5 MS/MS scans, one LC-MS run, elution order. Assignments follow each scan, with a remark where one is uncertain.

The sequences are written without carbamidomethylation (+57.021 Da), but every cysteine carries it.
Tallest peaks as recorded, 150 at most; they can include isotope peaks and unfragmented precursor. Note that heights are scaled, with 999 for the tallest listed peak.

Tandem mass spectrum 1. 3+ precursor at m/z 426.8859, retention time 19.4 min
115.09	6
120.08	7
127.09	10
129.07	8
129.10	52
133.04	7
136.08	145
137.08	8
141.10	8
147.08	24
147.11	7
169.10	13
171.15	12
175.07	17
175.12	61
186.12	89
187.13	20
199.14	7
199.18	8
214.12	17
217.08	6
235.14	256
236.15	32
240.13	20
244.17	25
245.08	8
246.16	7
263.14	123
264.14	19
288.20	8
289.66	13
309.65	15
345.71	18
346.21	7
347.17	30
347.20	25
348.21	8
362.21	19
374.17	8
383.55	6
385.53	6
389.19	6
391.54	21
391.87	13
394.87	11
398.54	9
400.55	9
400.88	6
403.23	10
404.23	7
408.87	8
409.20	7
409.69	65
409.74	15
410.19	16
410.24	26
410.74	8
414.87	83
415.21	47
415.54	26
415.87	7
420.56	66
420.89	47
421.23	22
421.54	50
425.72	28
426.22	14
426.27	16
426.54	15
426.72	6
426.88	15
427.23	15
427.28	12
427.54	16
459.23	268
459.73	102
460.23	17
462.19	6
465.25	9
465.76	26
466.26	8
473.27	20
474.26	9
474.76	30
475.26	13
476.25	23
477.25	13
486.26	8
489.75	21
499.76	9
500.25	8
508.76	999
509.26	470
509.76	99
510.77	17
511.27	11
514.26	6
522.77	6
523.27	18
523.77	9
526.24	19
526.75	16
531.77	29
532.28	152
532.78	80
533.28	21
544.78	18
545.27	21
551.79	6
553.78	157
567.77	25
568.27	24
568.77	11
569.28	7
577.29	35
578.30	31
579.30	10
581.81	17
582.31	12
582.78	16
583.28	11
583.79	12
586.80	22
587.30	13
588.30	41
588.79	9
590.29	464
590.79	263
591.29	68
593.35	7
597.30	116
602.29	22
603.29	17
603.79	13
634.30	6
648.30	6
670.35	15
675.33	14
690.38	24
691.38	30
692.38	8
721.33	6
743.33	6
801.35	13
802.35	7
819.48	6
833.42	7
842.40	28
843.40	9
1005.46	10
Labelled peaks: 175.12 = y1 +R | 347.17 = y3 +GD | 462.19 = y4 +D | 309.65 = y5²⁺ +R | 374.17 = y6²⁺ +E | 409.69 = y7²⁺ +A | 459.23 = y8²⁺ +V | 508.76 = y9²⁺ +V | 590.29 = y10²⁺ +Y | 263.14 = b2 +VY | 362.21 = b3 +V | 801.35 = y7-NH3 | 499.76 = y9-H2O²⁺ | 500.25 = y9-NH3²⁺ | 486.26 = b9-H2O²⁺ | 235.14 = a2 | 171.15 = internal VV-CO | 199.14 = internal VV | 136.08 = immonium Y | 137.08 = immonium Y 13C | 236.15 = a2 13C | 264.14 = b2 13C | 410.19 = y7²⁺ 13C | 459.73 = y8²⁺ 13C | 460.23 = y8²⁺ 13C2 | 509.26 = y9²⁺ 13C | 509.76 = y9²⁺ 13C2 | 590.79 = y10²⁺ 13C | 591.29 = y10²⁺ 13C2 | 802.35 = y7-NH3 13C
Proposed peptides:
1. VYVVAERDGDR (99%)
Chemical formula: C54H87N17O19 | Measured neutral mass: 1277.636 Da | Residues the ladder does not order: G9-D10
Probably co-isolated: NVDEKLTETAR (3+, m/z 425.89): 214.12 = b2 | 246.16 = y2 | 347.20 = y3 | 476.25 = y4 | 577.29 = y5 | 690.38 = y6

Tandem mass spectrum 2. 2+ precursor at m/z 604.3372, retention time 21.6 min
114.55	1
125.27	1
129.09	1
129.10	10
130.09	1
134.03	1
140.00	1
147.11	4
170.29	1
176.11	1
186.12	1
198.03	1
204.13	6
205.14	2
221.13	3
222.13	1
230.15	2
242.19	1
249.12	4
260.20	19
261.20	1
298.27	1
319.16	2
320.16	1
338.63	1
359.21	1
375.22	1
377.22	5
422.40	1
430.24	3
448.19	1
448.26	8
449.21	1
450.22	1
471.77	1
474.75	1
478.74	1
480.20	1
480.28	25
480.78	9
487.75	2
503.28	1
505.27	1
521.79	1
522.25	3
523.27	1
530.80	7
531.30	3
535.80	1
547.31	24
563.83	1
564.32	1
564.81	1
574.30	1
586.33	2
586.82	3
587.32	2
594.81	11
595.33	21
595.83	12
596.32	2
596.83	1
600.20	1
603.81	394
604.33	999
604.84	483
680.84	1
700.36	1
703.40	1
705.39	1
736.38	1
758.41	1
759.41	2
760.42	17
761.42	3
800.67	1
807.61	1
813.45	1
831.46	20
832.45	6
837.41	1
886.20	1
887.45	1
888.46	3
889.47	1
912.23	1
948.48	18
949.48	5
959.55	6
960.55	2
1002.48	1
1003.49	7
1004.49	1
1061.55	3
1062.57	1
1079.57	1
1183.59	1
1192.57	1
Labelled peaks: 147.11 = y1 +K | 260.20 = y2 +L | 375.22 = y3 +D | 503.28 = y4 +Q | 703.40 = y6 +VT | 760.42 = y7 +G | 831.46 = y8 +A | 959.55 = y9 +K | 480.28 = y9²⁺ | 530.80 = y10²⁺ +T | 249.12 = b2 +FT | 377.22 = b3 +K | 448.26 = b4 +A | 505.27 = b5 +G | 705.39 = b7 +VT | 948.48 = b9 +QD | 474.75 = b9²⁺ | 1061.55 = b10 +L | 129.10 = y1-H2O | 130.09 = y1-NH3 | 242.19 = y2-H2O | 813.45 = y8-H2O | 471.77 = y9-NH3²⁺ | 521.79 = y10-H2O²⁺ | 359.21 = b3-H2O | 430.24 = b4-H2O | 586.33 = b6-H2O | 221.13 = a2 | 595.33 = parent-H2O²⁺ | 604.33 = parent²⁺ | 230.15 = internal TK | 222.13 = a2 13C | 261.20 = y2 13C | 480.78 = y9²⁺ 13C | 531.30 = y10²⁺ 13C | 595.83 = parent-H2O²⁺ 13C | 604.84 = parent²⁺ 13C | 761.42 = y7 13C | 949.48 = b9 13C | 960.55 = y9 13C | 1062.57 = b10 13C
Proposed peptides:
1. FTKAGVTQDLK (99%)
Chemical formula: C54H90N14O17 | Measured neutral mass: 1206.660 Da | Residues the ladder does not order: V6-T7

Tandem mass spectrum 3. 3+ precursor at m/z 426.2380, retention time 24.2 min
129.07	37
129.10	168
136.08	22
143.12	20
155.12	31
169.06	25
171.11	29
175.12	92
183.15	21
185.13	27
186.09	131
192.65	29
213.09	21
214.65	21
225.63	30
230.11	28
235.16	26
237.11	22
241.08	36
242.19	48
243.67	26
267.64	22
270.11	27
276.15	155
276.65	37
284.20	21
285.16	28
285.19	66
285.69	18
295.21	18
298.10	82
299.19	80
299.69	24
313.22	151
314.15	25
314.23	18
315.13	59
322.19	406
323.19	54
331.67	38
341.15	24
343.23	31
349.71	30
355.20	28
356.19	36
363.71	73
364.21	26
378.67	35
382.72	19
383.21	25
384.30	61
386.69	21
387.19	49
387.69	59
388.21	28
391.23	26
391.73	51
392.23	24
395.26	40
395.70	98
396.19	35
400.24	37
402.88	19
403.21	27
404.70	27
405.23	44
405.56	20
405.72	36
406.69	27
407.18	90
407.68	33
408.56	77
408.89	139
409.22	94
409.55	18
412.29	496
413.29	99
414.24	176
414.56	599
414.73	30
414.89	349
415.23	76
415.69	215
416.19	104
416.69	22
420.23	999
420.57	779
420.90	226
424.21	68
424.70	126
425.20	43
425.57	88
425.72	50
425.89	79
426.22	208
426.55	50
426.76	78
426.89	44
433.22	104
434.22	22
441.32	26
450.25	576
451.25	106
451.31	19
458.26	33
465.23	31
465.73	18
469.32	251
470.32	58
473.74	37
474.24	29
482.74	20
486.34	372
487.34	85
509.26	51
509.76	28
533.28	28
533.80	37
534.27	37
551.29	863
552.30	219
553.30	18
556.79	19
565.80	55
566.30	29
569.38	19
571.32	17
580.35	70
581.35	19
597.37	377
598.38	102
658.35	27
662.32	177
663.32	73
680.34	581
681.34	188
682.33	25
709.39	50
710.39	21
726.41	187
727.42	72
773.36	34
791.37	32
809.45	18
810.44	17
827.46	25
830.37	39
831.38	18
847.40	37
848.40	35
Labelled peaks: 175.12 = y1 +R | 322.19 = y2 +F | 450.25 = y3 +Q | 225.63 = y3²⁺ | 551.29 = y4 +T | 276.15 = y4²⁺ | 680.34 = y5 +E | 404.70 = y6²⁺ +Q | 482.74 = y8²⁺ +VG | 242.19 = b2 +KL | 313.22 = b3 +A | 412.29 = b4 +V | 469.32 = b5 +G | 235.16 = b5²⁺ | 597.37 = b6 +Q | 299.19 = b6²⁺ | 726.41 = b7 +E | 363.71 = b7²⁺ | 827.46 = b8 +T | 414.24 = b8²⁺ | 533.28 = y4-H2O | 534.27 = y4-NH3 | 267.64 = y4-NH3²⁺ | 662.32 = y5-H2O | 331.67 = y5-H2O²⁺ | 791.37 = y6-NH3 | 395.70 = y6-H2O²⁺ | 396.19 = y6-NH3²⁺ | 847.40 = y7-H2O | 424.21 = y7-H2O²⁺ | 473.74 = y8-H2O²⁺ | 509.26 = y9-H2O²⁺ | 565.80 = y10-H2O²⁺ | 295.21 = b3-H2O | 395.26 = b4-NH3 | 451.31 = b5-H2O | 580.35 = b6-NH3 | 709.39 = b7-NH3 | 355.20 = b7-NH3²⁺ | 809.45 = b8-H2O | 405.23 = b8-H2O²⁺ | 405.72 = b8-NH3²⁺ | 384.30 = a4 | 441.32 = a5 | 569.38 = a6 | 420.23 = parent-H2O³⁺ | 143.12 = internal AV-CO | 171.11 = internal AV | 185.13 = internal LA | 186.09 = internal GQ | 230.11 = internal TQ | 284.20 = internal LAV | 285.16 = internal VGQ | 315.13 = internal GQE | 356.19 = internal AVGQ | 276.65 = y4²⁺ 13C | 299.69 = b6²⁺ 13C | 314.23 = b3 13C | 323.19 = y2 13C | 364.21 = b7²⁺ 13C | 413.29 = b4 13C | 420.57 = parent-H2O³⁺ 13C | 420.90 = parent-H2O³⁺ 13C2 | 451.25 = y3 13C | 470.32 = b5 13C | 474.24 = y8-H2O²⁺ 13C | 509.76 = y9-H2O²⁺ 13C | 552.30 = y4 13C | 553.30 = y4 13C2 | 566.30 = y10-H2O²⁺ 13C | 581.35 = b6-NH3 13C | 598.38 = b6 13C | 663.32 = y5-H2O 13C | 681.34 = y5 13C | 710.39 = b7-NH3 13C | 727.42 = b7 13C | 810.44 = b8-H2O 13C | 848.40 = y7-H2O 13C
Proposed peptides:
1. KLAVGQETQFR (99%)
Chemical formula: C56H93N17O17 | Measured neutral mass: 1275.692 Da | Residues the ladder does not order: K1-L2
Probably co-isolated: VRTVDSYDPVK (3+, m/z 426.89): 343.23 = y3 | 458.26 = y4 | 571.32 = b5 | 658.35 = b6

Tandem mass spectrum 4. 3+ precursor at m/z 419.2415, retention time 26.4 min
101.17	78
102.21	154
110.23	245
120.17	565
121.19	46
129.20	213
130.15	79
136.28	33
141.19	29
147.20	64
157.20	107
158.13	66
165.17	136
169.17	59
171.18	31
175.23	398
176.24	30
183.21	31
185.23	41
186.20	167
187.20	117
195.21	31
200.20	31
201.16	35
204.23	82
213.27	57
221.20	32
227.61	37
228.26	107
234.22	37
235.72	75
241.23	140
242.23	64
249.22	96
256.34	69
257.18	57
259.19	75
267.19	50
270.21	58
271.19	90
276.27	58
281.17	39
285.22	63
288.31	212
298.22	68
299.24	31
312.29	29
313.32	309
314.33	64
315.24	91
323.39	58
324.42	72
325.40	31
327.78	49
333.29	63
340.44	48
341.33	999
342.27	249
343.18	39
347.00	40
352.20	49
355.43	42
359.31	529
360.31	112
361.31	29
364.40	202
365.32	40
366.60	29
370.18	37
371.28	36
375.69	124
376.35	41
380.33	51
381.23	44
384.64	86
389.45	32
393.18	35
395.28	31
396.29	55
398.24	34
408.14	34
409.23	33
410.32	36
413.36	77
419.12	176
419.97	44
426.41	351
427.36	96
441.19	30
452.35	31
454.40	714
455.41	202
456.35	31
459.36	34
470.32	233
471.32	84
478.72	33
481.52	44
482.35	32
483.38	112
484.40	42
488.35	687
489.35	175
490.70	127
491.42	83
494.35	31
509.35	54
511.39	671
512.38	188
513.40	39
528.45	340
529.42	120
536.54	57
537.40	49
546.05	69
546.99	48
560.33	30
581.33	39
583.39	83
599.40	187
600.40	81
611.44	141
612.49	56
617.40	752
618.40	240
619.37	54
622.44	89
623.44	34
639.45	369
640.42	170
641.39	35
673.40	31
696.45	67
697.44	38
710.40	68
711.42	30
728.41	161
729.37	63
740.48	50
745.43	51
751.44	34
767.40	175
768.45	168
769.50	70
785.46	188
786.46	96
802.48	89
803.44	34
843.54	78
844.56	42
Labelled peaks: 768.45 = b7
Proposed peptides:
1. RAILGQEEALR (60%)
Measured neutral mass: 1254.703 Da

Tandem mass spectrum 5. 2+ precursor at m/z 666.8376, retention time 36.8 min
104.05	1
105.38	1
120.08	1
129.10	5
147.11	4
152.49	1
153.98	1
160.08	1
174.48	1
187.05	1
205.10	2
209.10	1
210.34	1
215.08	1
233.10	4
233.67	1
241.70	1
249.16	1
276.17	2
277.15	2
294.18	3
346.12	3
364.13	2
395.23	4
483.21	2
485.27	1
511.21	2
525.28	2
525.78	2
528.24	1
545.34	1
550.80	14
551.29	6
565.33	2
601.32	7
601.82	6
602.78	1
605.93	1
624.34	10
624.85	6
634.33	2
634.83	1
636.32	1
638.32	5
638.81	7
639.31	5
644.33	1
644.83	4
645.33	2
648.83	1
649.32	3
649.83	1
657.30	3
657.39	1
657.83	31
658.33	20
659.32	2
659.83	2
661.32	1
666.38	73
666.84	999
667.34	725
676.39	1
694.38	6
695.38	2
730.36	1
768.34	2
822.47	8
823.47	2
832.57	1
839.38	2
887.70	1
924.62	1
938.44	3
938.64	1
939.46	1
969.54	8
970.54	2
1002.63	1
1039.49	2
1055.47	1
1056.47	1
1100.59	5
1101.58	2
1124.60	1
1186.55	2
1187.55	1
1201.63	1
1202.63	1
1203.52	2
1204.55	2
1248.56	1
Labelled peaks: 147.11 = y1 +K | 294.18 = y2 +F | 395.23 = y3 +T | 565.33 = y5 +AV | 694.38 = y6 +E | 822.47 = y7 +K | 969.54 = y8 +F | 485.27 = y8²⁺ | 1100.59 = y9 +M | 550.80 = y9²⁺ | 1201.63 = y10 +T | 601.32 = y10²⁺ | 233.10 = b2 +MT | 364.13 = b3 +M | 511.21 = b4 +F | 768.34 = b6 +KE | 839.38 = b7 +A | 938.44 = b8 +V | 1039.49 = b9 +T | 1186.55 = b10 +F | 129.10 = y1-H2O | 276.17 = y2-H2O | 277.15 = y2-NH3 | 215.08 = b2-H2O | 346.12 = b3-H2O | 205.10 = a2 | 483.21 = a4 | 657.83 = parent-H2O²⁺ | 666.84 = parent²⁺ | 104.05 = immonium M | 120.08 = immonium F | 551.29 = y9²⁺ 13C | 601.82 = y10²⁺ 13C | 658.33 = parent-H2O²⁺ 13C | 667.34 = parent²⁺ 13C | 695.38 = y6 13C | 823.47 = y7 13C | 970.54 = y8 13C | 1101.58 = y9 13C | 1187.55 = b10 13C | 1202.63 = y10 13C
Proposed peptides:
1. MTMFKEAVTFK (99%)
Chemical formula: C61H97N13O16S2 | Measured neutral mass: 1331.661 Da | Residues the ladder does not order: none

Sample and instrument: Sample details: run type: standard. Ion dissociation was performed by HCD. Source: synthetic peptides.